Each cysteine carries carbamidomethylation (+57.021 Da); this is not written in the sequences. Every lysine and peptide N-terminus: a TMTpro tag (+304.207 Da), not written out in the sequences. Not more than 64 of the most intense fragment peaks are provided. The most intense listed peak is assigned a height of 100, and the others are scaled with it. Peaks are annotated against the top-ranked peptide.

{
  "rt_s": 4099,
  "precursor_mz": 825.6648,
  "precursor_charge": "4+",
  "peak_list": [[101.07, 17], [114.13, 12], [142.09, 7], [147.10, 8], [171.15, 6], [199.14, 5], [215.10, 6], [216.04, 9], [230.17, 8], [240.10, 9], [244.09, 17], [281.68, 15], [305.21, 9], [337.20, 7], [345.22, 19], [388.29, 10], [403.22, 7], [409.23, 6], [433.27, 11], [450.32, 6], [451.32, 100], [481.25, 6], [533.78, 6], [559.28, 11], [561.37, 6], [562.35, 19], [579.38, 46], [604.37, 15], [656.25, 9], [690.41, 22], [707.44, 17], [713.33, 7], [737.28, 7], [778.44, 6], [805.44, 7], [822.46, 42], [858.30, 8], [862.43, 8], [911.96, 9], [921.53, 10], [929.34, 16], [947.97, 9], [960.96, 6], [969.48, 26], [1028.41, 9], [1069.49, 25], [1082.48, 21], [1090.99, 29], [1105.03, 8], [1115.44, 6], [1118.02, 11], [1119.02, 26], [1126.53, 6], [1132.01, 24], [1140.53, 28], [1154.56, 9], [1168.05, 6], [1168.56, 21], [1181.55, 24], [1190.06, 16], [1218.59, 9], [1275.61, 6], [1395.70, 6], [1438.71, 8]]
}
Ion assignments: 451.32 y1 +K, 579.38 y2 +Q, 707.44 y3 +Q, 822.46 y4 +D, 561.37 y2-H2O, 562.35 y2-NH3, 281.68 y2-NH3++, 690.41 y3-NH3, 805.44 y4-NH3, 403.22 y4-NH3++, 1275.61 b5-H2O, 101.07 immonium Q, 305.21 whole tag
Ranked matches:
1. CDKNS(+79.97)S(+79.97)DKEIDLDQQK (confidence 90%)
Mods: phosphorylation on S5 and phosphorylation on S6
Molecular formula: C108[13C]28H229N27[15N]8O51P2S
Calculated monoisotopic mass: 3298.6300 Da
Mass error: +0.0 ppm
Intensity explained: 35%
Taxon: Homo sapiens
Measured neutral mass: 3298.630 Da
Order taken from the database: C1-L12

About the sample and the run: Source species: Homo sapiens. Sample conditions: strain: Panc 04.03; material: pancreatic cancer cells. The proteins underwent trypsin digestion. Fragmentation: HCD; instrument: Orbitrap Exploris 480.